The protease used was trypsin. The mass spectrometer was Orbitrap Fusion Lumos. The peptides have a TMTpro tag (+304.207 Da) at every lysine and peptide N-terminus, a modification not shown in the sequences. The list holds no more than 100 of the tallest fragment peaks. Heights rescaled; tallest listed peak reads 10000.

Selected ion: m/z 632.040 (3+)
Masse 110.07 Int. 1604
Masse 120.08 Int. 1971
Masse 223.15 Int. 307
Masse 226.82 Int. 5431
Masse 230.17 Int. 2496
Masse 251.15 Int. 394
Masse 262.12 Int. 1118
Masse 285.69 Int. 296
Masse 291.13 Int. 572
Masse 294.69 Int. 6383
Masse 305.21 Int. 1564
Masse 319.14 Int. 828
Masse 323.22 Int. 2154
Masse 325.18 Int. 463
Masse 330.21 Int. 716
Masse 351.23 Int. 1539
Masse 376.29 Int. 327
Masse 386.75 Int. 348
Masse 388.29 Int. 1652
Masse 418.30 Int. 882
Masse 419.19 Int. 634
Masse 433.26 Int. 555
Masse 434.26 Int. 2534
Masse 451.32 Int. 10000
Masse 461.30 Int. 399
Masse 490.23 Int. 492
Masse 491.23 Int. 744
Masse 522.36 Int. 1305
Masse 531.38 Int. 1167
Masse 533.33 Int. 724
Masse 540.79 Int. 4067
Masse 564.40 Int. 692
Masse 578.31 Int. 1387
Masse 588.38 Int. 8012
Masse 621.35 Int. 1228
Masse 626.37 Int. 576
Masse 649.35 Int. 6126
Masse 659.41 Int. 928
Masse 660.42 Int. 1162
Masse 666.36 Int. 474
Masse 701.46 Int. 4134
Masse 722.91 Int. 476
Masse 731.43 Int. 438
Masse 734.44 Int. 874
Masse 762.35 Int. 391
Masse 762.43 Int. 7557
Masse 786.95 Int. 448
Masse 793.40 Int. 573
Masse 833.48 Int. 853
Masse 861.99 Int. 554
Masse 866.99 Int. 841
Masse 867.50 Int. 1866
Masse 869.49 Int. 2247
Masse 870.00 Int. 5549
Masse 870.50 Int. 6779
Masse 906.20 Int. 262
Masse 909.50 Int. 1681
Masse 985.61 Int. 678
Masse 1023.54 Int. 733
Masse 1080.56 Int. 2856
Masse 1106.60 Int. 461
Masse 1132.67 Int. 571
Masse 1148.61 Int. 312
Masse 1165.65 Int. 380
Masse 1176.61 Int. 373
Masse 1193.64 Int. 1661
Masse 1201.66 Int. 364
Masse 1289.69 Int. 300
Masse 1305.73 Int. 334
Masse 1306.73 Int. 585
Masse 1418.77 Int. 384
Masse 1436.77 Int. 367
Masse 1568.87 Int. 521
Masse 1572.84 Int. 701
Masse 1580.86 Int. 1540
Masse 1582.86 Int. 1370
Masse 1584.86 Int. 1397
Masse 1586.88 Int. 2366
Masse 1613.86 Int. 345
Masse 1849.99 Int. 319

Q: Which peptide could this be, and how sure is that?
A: ESGAIFNGIIHK (0.99)

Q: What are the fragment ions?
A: imm. H (110.07), imm. F (120.08), IH-28 internal (223.15), IH internal (251.15), FN internal (262.12), y2^2+ (294.69), intact tag (305.21), FNG internal (319.14), y3^2+ (351.23), b1 (434.26), y1 (451.32), b3 (578.31), y2 (588.38), a4 (621.35), prec-17^3+ (626.37), b4 (649.35), y3 (701.46), a5 (734.44), b5 (762.43), b6 (909.50), y6 (985.61), b7 (1023.54), b8 (1080.56), y7 (1132.67), a9 (1165.65), b9-17 (1176.61), b9 (1193.64), b10-17 (1289.69), b10 (1306.73)

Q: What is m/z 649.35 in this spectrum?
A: That's b4 at m/z 649.35, in other words the first 4 residues (ESGA), charge 1+.

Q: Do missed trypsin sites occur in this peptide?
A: Zero.

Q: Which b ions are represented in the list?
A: b1, b3, b4, b5, b6, b7, b8, b9 and b10.

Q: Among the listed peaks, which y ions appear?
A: y1, y2, y3, y6 and y7.